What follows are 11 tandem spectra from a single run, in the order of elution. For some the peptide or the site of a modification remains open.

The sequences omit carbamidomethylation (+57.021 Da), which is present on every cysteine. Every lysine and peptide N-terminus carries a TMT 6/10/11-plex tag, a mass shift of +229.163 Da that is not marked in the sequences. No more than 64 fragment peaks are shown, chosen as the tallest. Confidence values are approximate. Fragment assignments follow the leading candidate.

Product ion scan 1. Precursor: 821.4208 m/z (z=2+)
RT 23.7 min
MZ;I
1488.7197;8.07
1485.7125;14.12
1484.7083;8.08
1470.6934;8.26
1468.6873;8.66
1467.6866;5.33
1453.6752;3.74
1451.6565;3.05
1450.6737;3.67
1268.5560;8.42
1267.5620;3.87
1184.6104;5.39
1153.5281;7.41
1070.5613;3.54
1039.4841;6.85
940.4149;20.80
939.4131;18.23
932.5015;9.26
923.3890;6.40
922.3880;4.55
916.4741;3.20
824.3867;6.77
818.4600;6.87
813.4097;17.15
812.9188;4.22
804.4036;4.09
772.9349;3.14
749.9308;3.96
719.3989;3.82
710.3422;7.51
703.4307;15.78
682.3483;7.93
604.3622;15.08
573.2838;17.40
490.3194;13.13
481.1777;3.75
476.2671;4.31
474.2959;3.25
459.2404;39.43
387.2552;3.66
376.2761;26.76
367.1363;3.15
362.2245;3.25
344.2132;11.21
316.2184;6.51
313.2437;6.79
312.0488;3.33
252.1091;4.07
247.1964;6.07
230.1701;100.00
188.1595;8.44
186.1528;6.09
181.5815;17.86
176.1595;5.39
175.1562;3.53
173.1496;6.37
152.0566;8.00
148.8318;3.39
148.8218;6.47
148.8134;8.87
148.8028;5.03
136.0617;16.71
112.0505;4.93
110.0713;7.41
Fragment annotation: {"376.2761": "y1 +K", "490.3194": "y2 +N", "604.3622": "y3 +N", "703.4307": "y4 +V", "818.4600": "y5 +D", "932.5015": "y6 +N", "344.2132": "b1 +N", "459.2404": "b2 +D", "573.2838": "b3 +N", "710.3422": "b4 +H", "824.3867": "b5 +N", "939.4131": "b6 +D", "922.3880": "b6-NH3", "316.2184": "a1", "682.3483": "a4", "367.1363": "internal DNH", "481.1777": "internal DNHN", "110.0713": "imm H", "230.1701": "intact tag", "940.4149": "b6 isotope"}
Peptide candidates:
- NDNHNDVNNK	0.99
Mass error: -0.1 ppm | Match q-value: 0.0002 | Organism: Plasmodium falciparum

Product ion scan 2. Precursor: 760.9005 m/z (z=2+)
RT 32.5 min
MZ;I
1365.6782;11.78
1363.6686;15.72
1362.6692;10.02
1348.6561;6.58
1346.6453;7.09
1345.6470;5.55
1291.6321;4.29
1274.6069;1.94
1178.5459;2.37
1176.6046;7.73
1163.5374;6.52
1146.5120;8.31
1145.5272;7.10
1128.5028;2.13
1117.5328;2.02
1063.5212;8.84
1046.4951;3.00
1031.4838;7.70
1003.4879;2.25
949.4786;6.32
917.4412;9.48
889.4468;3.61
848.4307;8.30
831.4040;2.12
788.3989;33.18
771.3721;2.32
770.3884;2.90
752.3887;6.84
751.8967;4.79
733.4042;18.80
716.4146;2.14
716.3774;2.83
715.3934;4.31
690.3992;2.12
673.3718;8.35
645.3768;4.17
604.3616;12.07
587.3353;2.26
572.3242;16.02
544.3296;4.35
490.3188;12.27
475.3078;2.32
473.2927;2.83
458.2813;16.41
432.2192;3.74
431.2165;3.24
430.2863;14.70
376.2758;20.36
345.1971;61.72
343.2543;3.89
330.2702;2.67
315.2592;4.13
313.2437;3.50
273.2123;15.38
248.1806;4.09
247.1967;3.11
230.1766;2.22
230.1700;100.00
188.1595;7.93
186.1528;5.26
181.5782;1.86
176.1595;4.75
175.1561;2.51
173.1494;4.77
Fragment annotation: {"376.2758": "y1 +K", "490.3188": "y2 +N", "604.3616": "y3 +N", "733.4042": "y4 +E", "848.4307": "y5 +D", "949.4786": "y6 +T", "1063.5212": "y7 +N", "1176.6046": "y8 +I", "345.1971": "b1 +D", "458.2813": "b2 +I", "572.3242": "b3 +N", "673.3718": "b4 +T", "788.3989": "b5 +D", "917.4412": "b6 +E", "1031.4838": "b7 +N", "1145.5272": "b8 +N", "473.2927": "y2-NH3", "587.3353": "y3-NH3", "715.3934": "y4-H2O", "716.3774": "y4-NH3", "831.4040": "y5-NH3", "1046.4951": "y7-NH3", "770.3884": "b5-H2O", "771.3721": "b5-NH3", "1128.5028": "b8-NH3", "430.2863": "a2", "544.3296": "a3", "645.3768": "a4", "889.4468": "a6", "1003.4879": "a7", "1117.5328": "a8", "751.8967": "precursor-H2O++", "752.3887": "precursor-NH3++", "230.1700": "intact tag"}
Peptide candidates:
- DINTDENNK	0.99
Mass error: -1.3 ppm | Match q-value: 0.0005 | Organism: Plasmodium falciparum

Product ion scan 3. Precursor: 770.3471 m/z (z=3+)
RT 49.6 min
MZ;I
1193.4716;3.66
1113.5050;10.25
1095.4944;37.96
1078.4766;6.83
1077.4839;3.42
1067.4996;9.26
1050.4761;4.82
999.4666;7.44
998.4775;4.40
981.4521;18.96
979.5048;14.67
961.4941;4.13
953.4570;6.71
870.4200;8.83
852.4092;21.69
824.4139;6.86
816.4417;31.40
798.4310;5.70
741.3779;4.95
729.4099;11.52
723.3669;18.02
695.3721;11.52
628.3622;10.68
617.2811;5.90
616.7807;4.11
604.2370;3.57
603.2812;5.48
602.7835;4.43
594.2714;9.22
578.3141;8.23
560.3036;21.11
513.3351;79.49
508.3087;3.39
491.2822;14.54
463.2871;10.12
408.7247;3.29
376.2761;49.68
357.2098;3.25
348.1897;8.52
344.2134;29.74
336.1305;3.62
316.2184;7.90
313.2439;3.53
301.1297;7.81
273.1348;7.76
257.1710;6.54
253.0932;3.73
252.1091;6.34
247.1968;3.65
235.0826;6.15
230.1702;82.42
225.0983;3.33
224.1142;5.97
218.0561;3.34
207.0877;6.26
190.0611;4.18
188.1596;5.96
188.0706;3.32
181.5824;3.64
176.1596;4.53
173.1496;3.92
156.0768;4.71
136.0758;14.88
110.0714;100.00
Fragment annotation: {"376.2761": "y1 +K", "513.3351": "y2 +H", "257.1710": "y2++", "628.3622": "y3 +D", "729.4099": "y4 +T", "816.4417": "y5 +S", "408.7247": "y5++", "979.5048": "y6 +Y", "344.2134": "b1 +N", "491.2822": "b2 +F", "1193.4716": "b7", "798.4310": "y5-H2O", "961.4941": "y6-H2O", "560.3036": "b3-H3PO4", "723.3669": "b4-H3PO4", "852.4092": "b5-H3PO4", "981.4521": "b6-H3PO4", "1095.4944": "b7-H3PO4", "616.7807": "b8-H3PO4++", "316.2184": "a1", "463.2871": "a2", "224.1142": "internal NH-CO", "225.0983": "internal DH-CO", "252.1091": "internal NH", "253.0932": "internal DH", "273.1348": "internal HY-CO", "301.1297": "internal HY", "110.0714": "imm H", "136.0758": "imm Y", "230.1702": "intact tag", "617.2811": "b8-H3PO4++ isotope"}
Peptide candidates:
- NFS(+79.97)YEENHYSTDHK	0.99
Mass error: -0.4 ppm | Organism: Plasmodium falciparum

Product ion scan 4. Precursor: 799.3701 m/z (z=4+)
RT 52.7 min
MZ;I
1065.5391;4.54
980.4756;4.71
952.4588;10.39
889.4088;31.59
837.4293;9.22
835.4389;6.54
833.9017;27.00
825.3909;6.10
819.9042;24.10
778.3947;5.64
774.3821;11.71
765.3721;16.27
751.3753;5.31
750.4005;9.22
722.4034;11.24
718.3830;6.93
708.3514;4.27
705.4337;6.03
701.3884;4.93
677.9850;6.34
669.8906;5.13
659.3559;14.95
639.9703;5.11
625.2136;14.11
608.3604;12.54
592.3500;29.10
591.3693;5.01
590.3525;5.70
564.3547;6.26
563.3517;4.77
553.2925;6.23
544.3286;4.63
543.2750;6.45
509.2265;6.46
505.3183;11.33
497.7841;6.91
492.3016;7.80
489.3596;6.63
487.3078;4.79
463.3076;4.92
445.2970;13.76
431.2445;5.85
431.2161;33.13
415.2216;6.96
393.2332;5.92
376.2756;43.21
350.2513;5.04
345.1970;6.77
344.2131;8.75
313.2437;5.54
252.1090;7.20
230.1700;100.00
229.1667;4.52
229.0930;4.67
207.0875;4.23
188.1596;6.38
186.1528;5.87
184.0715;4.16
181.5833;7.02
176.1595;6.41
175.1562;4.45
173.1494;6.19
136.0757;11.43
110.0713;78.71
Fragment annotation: {"376.2756": "y1 +K", "543.2750": "y2 +S(+79.97)", "344.2131": "b1 +N", "431.2445": "b2 +S", "544.3286": "b3 +L", "659.3559": "b4 +D", "774.3821": "b5 +D", "889.4088": "b6 +D", "708.3514": "b10++", "765.3721": "b11++ +N", "833.9017": "b12++ +H", "639.9703": "b14+++ +HN", "677.9850": "b15+++ +N", "445.2970": "y2-H3PO4", "608.3604": "y3-H3PO4", "722.4034": "y4-H3PO4", "837.4293": "y5-H3PO4", "952.4588": "y6-H3PO4", "1065.5391": "y7-H3PO4", "825.3909": "b12-NH3++", "229.0930": "internal NN", "252.1090": "internal NH", "110.0713": "imm H", "136.0757": "imm Y", "230.1700": "intact tag"}
Peptide candidates:
- NSLDDDERIQNHHNNLDDNYS(+79.97)K	0.99
Mass error: +1.4 ppm | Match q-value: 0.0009 | Organism: Plasmodium falciparum

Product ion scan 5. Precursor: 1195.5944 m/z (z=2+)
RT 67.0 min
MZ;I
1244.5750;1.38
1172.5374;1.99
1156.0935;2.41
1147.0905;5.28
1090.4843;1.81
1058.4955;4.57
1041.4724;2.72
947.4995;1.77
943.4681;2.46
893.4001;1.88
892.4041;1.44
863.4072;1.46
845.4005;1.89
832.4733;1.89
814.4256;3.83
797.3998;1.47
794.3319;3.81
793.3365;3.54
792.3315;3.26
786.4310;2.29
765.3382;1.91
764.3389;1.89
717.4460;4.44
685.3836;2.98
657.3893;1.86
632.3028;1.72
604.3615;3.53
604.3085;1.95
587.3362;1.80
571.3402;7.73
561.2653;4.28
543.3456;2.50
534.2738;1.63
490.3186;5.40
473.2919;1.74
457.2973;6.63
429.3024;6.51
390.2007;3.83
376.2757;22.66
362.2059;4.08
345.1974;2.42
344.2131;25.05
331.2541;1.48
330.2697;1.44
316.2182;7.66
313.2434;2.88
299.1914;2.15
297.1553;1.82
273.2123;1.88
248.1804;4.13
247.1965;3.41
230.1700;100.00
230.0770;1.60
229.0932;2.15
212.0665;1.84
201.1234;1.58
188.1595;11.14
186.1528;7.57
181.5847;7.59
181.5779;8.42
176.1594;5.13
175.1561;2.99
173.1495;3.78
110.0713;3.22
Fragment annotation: {"376.2757": "y1 +K", "490.3186": "y2 +N", "604.3615": "y3 +N", "717.4460": "y4 +I", "832.4733": "y5 +D", "947.4995": "y6 +D", "344.2131": "b1 +N", "457.2973": "b2 +L", "571.3402": "b3 +N", "685.3836": "b4 +N", "814.4256": "b5 +E", "943.4681": "b6 +E", "1058.4955": "b7 +D", "1172.5374": "b8 +N", "473.2919": "y2-NH3", "587.3362": "y3-NH3", "797.3998": "b5-NH3", "1041.4724": "b7-NH3", "316.2182": "a1", "429.3024": "a2", "543.3456": "a3", "657.3893": "a4", "786.4310": "a5", "230.1700": "intact tag"}
Peptide candidates:
- NLNNEEDNASLDDINNK	0.99
Mass error: -0.9 ppm | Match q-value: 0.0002 | Organism: Plasmodium falciparum

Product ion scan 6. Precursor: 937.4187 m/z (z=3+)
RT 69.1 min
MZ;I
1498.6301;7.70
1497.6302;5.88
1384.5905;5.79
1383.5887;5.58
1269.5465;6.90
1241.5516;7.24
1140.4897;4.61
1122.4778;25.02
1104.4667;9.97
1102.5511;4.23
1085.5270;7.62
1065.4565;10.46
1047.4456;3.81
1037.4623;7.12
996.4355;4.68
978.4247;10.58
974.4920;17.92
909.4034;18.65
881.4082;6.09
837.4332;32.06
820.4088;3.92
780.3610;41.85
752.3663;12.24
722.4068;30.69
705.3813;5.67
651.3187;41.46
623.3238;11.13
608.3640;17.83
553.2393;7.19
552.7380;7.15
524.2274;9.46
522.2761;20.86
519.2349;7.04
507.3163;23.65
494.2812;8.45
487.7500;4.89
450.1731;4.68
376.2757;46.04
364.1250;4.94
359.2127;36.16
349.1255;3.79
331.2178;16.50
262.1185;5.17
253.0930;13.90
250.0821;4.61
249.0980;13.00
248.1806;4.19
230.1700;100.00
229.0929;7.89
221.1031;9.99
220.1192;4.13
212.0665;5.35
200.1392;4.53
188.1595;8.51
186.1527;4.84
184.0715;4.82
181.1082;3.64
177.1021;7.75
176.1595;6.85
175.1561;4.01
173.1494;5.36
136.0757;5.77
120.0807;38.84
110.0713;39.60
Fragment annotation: {"376.2757": "y1 +K", "507.3163": "y2 +M", "608.3640": "y3 +T", "722.4068": "y4 +N", "837.4332": "y5 +D", "974.4920": "y6 +H", "487.7500": "y6++", "1102.5511": "y7 +Q", "359.2127": "b1 +E", "522.2761": "b2 +Y", "651.3187": "b3 +E", "780.3610": "b4 +E", "909.4034": "b5 +E", "996.4355": "b6 +S", "705.3813": "y4-NH3", "820.4088": "y5-NH3", "1085.5270": "y7-NH3", "978.4247": "b6-H2O", "1065.4565": "b7-H3PO4", "1122.4778": "b8-H3PO4", "1269.5465": "b9-H3PO4", "1383.5887": "b10-H3PO4", "1497.6302": "b11-H3PO4", "331.2178": "a1", "494.2812": "a2", "623.3238": "a3", "752.3663": "a4", "881.4082": "a5", "229.0929": "internal NN", "253.0930": "internal HD", "262.1185": "internal FN", "110.0713": "imm H", "120.0807": "imm F", "136.0757": "imm Y", "230.1700": "intact tag", "1384.5905": "b10-H3PO4 isotope", "1498.6301": "b11-H3PO4 isotope"}
Peptide candidates:
- EYEEESS(+79.97)GFNNIQHDNTMK	0.95
- EYEEES(+79.97)SGFNNIQHDNTMK	0.05
The fragments leave the site open.
Mass error: +1.2 ppm | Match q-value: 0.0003 | Organism: Plasmodium falciparum

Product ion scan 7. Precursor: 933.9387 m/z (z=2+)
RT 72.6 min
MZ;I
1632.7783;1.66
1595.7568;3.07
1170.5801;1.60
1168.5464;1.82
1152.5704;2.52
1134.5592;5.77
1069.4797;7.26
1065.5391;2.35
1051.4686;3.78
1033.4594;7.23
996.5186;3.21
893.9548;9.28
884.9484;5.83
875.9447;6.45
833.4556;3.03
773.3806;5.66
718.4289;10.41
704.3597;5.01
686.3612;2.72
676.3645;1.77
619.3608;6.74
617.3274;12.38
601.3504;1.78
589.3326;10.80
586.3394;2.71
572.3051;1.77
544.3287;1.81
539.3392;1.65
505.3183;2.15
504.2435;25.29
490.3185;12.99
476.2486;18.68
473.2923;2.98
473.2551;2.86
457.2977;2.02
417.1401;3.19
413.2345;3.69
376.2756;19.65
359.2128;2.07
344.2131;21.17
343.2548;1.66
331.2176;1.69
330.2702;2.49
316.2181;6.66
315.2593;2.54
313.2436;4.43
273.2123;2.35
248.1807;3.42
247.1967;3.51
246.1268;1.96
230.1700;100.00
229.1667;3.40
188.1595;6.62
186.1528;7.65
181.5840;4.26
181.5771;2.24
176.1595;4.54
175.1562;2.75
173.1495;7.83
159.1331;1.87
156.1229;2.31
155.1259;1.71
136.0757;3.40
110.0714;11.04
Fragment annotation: {"376.2756": "y1 +K", "490.3185": "y2 +N", "619.3608": "y3 +E", "718.4289": "y4 +V", "833.4556": "y5 +D", "996.5186": "y6 +Y", "344.2131": "b1 +N", "504.2435": "b2 +C", "617.3274": "b3 +L", "704.3597": "b4 +S", "473.2923": "y2-NH3", "601.3504": "y3-H2O", "1065.5391": "y7-H3PO4", "1152.5704": "y8-H3PO4", "773.3806": "b5-H3PO4", "1051.4686": "b7-H3PO4", "316.2181": "a1", "476.2486": "a2", "589.3326": "a3", "676.3645": "a4", "884.9484": "precursor-H3PO4++", "136.0757": "imm Y", "230.1700": "intact tag"}
Peptide candidates:
- NCLSS(+79.97)YDVENK	0.98
Mass error: -0.4 ppm | Organism: Plasmodium falciparum

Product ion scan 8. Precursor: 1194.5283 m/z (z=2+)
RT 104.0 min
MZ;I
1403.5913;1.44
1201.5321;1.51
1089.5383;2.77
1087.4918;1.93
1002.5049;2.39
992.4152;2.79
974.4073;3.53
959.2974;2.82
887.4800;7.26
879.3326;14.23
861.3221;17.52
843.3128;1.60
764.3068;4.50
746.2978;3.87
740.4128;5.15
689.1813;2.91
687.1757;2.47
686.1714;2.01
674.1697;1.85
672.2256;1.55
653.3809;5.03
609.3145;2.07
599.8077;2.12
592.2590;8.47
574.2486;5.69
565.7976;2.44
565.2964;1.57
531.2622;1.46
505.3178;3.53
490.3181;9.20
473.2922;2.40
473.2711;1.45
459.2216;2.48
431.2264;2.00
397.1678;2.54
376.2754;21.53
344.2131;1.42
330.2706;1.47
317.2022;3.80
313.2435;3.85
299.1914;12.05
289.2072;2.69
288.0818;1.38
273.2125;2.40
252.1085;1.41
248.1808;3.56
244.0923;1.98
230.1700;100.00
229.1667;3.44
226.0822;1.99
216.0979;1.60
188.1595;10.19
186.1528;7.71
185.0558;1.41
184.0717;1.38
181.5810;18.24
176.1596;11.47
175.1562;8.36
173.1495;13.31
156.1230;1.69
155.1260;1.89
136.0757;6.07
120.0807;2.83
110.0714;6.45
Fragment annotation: {"376.2754": "y1 +K", "490.3181": "y2 +N", "653.3809": "y3 +Y", "740.4128": "y4 +S", "887.4800": "y5 +F", "1002.5049": "y6 +D", "1089.5383": "y7 +S", "397.1678": "b1 +S(+79.97)", "672.2256": "b3 +CD", "959.2974": "b6 +GDD", "473.2922": "y2-NH3", "459.2216": "b2-H3PO4", "574.2486": "b3-H3PO4", "746.2978": "b5-H3PO4", "861.3221": "b6-H3PO4", "974.4073": "b7-H3PO4", "1087.4918": "b8-H3PO4", "1201.5321": "b9-H3PO4", "1403.5913": "b11-H3PO4", "288.0818": "internal DGD", "120.0807": "imm F", "136.0757": "imm Y", "230.1700": "intact tag"}
Peptide candidates:
- S(+79.97)CDGDDIINSDFSYNK	0.98
Mass error: +1.1 ppm | Organism: Plasmodium falciparum

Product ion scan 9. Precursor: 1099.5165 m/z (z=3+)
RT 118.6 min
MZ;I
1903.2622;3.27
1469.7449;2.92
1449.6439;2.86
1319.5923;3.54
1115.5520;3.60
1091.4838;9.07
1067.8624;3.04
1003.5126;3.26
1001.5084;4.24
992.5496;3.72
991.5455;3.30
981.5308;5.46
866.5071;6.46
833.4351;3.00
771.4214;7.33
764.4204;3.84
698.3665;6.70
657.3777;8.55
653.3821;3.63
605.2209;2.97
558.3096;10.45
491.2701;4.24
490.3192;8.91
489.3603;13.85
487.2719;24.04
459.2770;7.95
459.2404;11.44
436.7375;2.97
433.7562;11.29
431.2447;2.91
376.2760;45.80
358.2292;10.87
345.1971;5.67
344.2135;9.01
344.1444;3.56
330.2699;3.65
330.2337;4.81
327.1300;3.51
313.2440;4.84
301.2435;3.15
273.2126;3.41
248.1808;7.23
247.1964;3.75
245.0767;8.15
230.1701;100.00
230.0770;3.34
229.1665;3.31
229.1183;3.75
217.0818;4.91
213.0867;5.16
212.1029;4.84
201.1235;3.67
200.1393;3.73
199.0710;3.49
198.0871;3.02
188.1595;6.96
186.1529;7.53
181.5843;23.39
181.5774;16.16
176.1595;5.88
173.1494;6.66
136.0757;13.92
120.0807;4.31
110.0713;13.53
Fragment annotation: {"376.2760": "y1 +K", "489.3603": "y2 +I", "764.4204": "y4 +CD", "991.5455": "y6 +NL", "344.2135": "b1 +N", "459.2404": "b2 +D", "558.3096": "b3 +V", "657.3777": "b4 +V", "771.4214": "b5 +N", "1001.5084": "b7 +TE", "1115.5520": "b8 +N", "487.2719": "y6-H2O++", "431.2447": "a2", "136.0757": "imm Y", "230.1701": "intact tag", "992.5496": "y6 isotope"}
Peptide candidates:
- NDVVNTENTTAESEYT(+79.97)DINLCDIK	0.25
- NDVVNTENTTAES(+79.97)EYTDINLCDIK	0.20
- NDVVNTENTT(+79.97)AESEYTDINLCDIK	0.15
- NDVVNTENTTAESEY(+79.97)TDINLCDIK	0.15
The fragments leave the site open.

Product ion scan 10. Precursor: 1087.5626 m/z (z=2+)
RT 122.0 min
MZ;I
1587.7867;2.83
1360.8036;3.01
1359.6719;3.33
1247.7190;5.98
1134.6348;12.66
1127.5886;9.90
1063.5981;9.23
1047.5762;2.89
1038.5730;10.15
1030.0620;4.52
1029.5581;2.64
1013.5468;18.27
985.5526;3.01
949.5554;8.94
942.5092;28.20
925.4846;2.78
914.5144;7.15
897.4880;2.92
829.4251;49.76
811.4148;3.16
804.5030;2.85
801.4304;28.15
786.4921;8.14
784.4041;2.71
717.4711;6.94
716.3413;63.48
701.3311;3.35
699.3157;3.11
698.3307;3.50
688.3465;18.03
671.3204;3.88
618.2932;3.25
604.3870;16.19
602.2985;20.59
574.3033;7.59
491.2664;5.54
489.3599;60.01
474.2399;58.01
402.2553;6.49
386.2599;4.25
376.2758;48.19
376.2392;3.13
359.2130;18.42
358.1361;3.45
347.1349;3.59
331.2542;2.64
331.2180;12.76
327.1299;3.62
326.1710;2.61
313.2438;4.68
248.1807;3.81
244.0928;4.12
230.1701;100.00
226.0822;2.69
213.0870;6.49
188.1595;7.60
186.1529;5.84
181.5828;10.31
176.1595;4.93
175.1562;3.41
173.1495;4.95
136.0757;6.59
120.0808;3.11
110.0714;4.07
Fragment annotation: {"376.2758": "y1 +K", "489.3599": "y2 +I", "604.3870": "y3 +D", "717.4711": "y4 +I", "359.2130": "b1 +E", "474.2399": "b2 +D", "602.2985": "b3 +Q", "716.3413": "b4 +N", "829.4251": "b5 +L", "942.5092": "b6 +L", "1013.5468": "b7 +A", "1127.5886": "b8 +N", "786.4921": "y5-H3PO4", "949.5554": "y6-H3PO4", "1063.5981": "y7-H3PO4", "1134.6348": "y8-H3PO4", "1247.7190": "y9-H3PO4", "1360.8036": "y10-H3PO4", "698.3307": "b4-H2O", "699.3157": "b4-NH3", "811.4148": "b5-H2O", "925.4846": "b6-NH3", "1359.6719": "b10-H3PO4", "1587.7867": "b12-H3PO4", "331.2180": "a1", "574.3033": "a3", "688.3465": "a4", "801.4304": "a5", "914.5144": "a6", "985.5526": "a7", "1038.5730": "precursor-H3PO4++", "244.0928": "internal DQ", "358.1361": "internal DQN", "136.0757": "imm Y", "230.1701": "intact tag"}
Peptide candidates:
- EDQNLLANYS(+79.97)IDIK	0.99
Mass error: +1.5 ppm | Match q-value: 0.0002 | Organism: Plasmodium falciparum

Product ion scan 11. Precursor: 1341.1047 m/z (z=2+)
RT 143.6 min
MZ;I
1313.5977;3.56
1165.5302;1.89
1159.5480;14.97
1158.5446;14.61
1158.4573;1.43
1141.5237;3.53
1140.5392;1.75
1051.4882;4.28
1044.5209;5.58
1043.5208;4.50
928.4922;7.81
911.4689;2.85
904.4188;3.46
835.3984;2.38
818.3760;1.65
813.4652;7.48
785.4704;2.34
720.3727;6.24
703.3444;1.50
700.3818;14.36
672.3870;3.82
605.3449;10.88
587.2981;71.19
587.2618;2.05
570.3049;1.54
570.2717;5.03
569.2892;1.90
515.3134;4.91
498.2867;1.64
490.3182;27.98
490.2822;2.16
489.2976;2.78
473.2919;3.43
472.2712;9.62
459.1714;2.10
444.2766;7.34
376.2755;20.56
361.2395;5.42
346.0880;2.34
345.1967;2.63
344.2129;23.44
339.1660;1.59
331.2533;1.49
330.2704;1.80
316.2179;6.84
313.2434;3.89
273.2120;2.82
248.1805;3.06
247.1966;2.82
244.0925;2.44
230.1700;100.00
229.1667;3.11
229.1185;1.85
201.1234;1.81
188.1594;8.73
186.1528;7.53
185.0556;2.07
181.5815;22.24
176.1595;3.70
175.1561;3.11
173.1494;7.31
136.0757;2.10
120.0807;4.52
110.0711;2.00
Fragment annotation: {"376.2755": "y1 +K", "490.3182": "y2 +N", "605.3449": "y3 +D", "720.3727": "y4 +D", "835.3984": "y5 +D", "344.2129": "b1 +N", "472.2712": "b2 +Q", "587.2981": "b3 +D", "700.3818": "b4 +L", "813.4652": "b5 +L", "928.4922": "b6 +D", "1043.5208": "b7 +D", "1158.5446": "b8 +D", "473.2919": "y2-NH3", "703.3444": "y4-NH3", "818.3760": "y5-NH3", "904.4188": "y6-H3PO4", "1051.4882": "y7-H3PO4", "1165.5302": "y8-H3PO4", "569.2892": "b3-H2O", "570.2717": "b3-NH3", "911.4689": "b6-NH3", "1140.5392": "b8-H2O", "1141.5237": "b8-NH3", "316.2179": "a1", "444.2766": "a2", "672.3870": "a4", "785.4704": "a5", "201.1234": "internal DL-CO", "229.1185": "internal DL", "244.0925": "internal QD", "346.0880": "internal DDD", "459.1714": "internal LDDD", "120.0807": "imm F", "230.1700": "intact tag", "1044.5209": "b7 isotope", "1159.5480": "b8 isotope"}
Peptide candidates:
- NQDLLDDDIFNFS(+79.97)DDDNK	0.99
Mass error: +0.0 ppm | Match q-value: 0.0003 | Organism: Plasmodium falciparum

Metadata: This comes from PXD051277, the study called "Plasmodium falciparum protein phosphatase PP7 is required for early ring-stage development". Species: Plasmodium falciparum 3D7. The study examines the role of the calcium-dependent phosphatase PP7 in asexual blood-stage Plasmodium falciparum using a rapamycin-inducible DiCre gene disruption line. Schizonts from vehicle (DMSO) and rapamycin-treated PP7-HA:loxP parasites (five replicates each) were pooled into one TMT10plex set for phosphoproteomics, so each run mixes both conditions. The sample: strain: 3D7 DiCre PP7-HA:loxP; material: schizonts (saponin-lysed parasite pellet); medium: RPMI 1640 with Albumax II in human erythrocytes; extract: SMOAC phosphopeptide enrichment, basic reversed-phase fractionation; tmt channels: vehicle (DMSO) vs rapamycin-induced PP7 disruption, 5 each; fraction: fraction 4. Proteins were proteolysed with trypsin. The spectra come from Orbitrap Eclipse, and fragmentation was by HCD.